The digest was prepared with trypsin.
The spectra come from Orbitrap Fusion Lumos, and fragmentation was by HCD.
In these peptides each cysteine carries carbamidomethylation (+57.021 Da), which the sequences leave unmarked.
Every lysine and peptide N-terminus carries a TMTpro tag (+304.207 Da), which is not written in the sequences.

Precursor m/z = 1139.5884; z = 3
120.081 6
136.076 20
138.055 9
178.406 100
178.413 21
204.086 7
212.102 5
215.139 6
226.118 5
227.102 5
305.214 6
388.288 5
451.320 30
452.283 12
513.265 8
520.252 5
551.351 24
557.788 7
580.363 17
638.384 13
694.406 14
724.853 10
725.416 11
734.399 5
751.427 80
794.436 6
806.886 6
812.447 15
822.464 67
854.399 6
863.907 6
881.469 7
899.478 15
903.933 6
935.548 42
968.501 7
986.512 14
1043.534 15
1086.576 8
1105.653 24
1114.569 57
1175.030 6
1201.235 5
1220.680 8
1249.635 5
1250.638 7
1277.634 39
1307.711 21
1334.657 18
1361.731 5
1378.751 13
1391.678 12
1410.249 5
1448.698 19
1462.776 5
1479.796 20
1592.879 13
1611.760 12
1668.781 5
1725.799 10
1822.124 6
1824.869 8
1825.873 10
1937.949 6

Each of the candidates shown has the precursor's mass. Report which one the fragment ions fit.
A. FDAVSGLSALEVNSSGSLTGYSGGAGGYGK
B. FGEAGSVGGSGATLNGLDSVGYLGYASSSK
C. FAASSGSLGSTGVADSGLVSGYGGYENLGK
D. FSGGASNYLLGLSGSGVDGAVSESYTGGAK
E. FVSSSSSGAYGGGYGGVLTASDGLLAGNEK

Choose E, FVSSSSSGAYGGGYGGVLTASDGLLAGNEK. In terms of matched b and y ions, the counts are 4 for A, 2 for B, 2 for C, 2 for D and 30 for E.

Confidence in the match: 0.99
Annotated peaks: y1 +K at 451.320 | y2 +E at 580.363 | y3 +N at 694.406 | y4 +G at 751.427 | y5 +A at 822.464 | y6 +L at 935.548 | y8 +GL at 1105.653 | y9 +D at 1220.680 | y10 +S at 1307.711 | y11 +A at 1378.751 | y12 +T at 1479.796 | y13 +L at 1592.879 | b1 +F at 452.283 | b2 +V at 551.351 | b3 +S at 638.384 | b4 +S at 725.416 | b5 +S at 812.447 | b6 +S at 899.478 | b7 +S at 986.512 | b8 +G at 1043.534 | b9 +A at 1114.569 | b10 +Y at 1277.634 | b11 +G at 1334.657 | b12 +G at 1391.678 | b13 +G at 1448.698 | b14 +Y at 1611.760 | b15 +G at 1668.781 | b16 +G at 1725.799 | b17 +V at 1824.869 | b18 +L at 1937.949 | y4-NH3 at 734.399 | y11-NH3 at 1361.731 | y12-NH3 at 1462.776 | y24-H2O^2 at 1250.638 | b5-H2O at 794.436 | b6-H2O at 881.469 | b7-H2O at 968.501 | a9 at 1086.576 | a10 at 1249.635 | int(LT) at 215.139 | imm. F at 120.081 | imm. Y at 136.076 | whole tag at 305.214 | b17 isotope at 1825.873